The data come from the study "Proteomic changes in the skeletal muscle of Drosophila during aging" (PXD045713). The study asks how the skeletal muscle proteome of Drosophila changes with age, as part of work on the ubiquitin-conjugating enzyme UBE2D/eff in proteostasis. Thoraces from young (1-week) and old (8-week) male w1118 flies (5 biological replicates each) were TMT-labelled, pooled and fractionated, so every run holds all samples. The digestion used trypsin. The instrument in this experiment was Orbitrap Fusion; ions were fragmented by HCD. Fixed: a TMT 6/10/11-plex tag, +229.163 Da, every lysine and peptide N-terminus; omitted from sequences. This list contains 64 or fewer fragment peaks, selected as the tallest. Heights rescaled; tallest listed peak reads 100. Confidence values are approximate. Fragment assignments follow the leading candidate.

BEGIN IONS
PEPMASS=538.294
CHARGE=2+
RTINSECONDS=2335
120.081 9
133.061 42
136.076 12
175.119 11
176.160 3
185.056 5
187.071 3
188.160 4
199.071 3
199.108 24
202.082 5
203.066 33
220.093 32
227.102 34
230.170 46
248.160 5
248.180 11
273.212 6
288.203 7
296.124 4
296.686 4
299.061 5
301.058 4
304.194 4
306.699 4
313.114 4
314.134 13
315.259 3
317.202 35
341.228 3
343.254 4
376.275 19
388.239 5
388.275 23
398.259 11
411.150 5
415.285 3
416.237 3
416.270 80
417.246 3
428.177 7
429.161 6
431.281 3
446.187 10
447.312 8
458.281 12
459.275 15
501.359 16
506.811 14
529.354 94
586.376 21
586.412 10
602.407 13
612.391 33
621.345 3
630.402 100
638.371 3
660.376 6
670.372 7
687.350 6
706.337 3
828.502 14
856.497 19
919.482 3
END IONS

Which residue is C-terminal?
Asparagine (N)

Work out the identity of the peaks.
b4 = 630.402, b3 = 529.354, b2 = 416.270, intact tag = 230.170, y1 = 133.061, b1 = 317.202, PE internal = 227.102, b4-H2O = 612.391, y2-NH3 = 203.066, y2 = 220.093, TP internal = 199.108, a2 = 388.275, b6 = 856.497, a3 = 501.359, a6 = 828.502, PES internal = 314.134, a4 = 602.407, b2-H2O = 398.259, y4 = 446.187, y4-H2O = 428.177, y4-NH3 = 429.161, y2-H2O = 202.082, PES-H2O internal = 296.124

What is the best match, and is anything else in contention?
SVITPESN
Probability correct: 99%